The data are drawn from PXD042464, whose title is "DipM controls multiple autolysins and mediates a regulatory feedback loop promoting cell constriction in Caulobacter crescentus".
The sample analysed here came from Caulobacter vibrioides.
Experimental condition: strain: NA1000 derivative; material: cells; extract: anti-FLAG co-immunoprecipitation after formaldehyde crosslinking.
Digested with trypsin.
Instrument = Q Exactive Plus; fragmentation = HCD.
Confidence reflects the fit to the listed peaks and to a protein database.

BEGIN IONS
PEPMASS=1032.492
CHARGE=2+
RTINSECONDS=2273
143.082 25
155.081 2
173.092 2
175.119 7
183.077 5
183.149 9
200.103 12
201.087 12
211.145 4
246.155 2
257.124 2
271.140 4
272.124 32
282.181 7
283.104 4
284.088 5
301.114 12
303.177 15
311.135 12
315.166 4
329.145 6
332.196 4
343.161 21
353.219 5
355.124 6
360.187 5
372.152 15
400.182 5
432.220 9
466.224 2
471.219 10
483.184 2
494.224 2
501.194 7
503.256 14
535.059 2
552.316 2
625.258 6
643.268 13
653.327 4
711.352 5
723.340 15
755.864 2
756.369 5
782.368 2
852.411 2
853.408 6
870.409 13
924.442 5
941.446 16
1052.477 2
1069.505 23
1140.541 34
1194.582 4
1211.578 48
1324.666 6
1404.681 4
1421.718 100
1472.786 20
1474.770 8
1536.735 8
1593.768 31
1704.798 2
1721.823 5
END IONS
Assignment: unknown
Precursor neutral mass: 2062.969 Da